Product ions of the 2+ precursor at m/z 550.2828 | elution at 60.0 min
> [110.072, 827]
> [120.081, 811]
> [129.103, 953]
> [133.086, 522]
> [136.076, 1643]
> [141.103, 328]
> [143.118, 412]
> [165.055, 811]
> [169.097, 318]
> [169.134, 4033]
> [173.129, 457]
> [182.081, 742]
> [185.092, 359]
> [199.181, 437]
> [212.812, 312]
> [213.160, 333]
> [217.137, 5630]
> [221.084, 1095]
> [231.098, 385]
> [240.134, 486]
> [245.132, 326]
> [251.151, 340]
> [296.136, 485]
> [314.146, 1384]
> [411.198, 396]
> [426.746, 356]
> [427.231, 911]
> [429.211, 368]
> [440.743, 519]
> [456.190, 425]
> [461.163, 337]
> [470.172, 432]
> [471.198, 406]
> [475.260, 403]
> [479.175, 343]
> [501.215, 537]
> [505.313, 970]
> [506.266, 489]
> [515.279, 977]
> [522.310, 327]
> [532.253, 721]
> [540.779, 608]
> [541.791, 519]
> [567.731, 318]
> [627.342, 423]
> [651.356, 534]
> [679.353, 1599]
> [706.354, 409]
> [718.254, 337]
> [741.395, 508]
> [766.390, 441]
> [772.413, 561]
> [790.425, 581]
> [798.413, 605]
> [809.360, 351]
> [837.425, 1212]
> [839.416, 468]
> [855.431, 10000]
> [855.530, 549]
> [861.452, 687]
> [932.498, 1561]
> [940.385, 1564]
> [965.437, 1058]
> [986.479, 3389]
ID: IMGGNSILHSA
Confidence: firm, 99%
Molecular formula: C46H78N14O15S
Precursor error: +1.7 ppm
Bond coverage: 7 of 10
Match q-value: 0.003
Protein: Syntaxin-binding protein 6 (STXBP6, Q8NFX7)
Residues: 148-158
Observed mass: 1098.551 Da
Stretches of unproven order: S6-I7, H9-A11
Marked peaks:
110.07,immonium H
217.14,a2
245.13,b2
251.15,int(LH)
296.14,y3-H2O
314.15,y3
427.23,y4
456.19,b5-NH3
522.31,y5-H2O
627.34,y6
741.40,y7
798.41,y8
837.43,y9-H2O
855.43,y9
986.48,y10

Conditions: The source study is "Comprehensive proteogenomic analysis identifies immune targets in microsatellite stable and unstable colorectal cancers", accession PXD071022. This one is from Homo sapiens. Recorded for this sample: material: primary tumor tissue (large intestine); clinical group: mucinous adenocarcinoma; extract: HLA class I peptides (W6/32 immunoprecipitation). Protease treatment was omitted before the peptides were measured. Instrument: Orbitrap Ascend.